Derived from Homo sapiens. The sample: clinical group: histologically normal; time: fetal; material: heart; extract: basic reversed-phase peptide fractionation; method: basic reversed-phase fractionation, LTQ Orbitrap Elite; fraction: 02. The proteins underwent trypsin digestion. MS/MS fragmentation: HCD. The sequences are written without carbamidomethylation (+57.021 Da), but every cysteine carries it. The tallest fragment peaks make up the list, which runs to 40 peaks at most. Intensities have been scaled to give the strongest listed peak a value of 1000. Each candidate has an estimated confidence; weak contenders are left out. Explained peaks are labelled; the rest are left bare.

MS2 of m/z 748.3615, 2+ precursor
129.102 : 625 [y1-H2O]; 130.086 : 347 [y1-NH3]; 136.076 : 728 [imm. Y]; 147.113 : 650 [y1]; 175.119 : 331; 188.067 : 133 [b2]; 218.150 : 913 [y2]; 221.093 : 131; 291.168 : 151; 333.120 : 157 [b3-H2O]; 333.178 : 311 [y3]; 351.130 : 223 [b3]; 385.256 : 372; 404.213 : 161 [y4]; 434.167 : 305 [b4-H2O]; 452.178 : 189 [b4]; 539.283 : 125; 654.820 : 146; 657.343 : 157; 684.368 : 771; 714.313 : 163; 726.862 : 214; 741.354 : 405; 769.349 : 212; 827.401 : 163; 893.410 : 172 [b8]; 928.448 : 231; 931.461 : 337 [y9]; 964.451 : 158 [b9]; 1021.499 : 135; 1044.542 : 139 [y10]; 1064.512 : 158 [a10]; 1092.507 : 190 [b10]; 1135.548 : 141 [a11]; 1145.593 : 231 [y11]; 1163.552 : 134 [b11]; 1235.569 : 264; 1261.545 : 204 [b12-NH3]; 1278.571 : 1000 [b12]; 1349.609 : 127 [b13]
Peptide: (carb)-GSYTIGRDAQADAK (confidence 99%)
Modifications: carbamylation on the N-terminus | Precursor mass error: +1.4 ppm | Backbone bonds with an ion: 10 of 13 | Organism: Homo sapiens | Precursor neutral mass: 1494.708 Da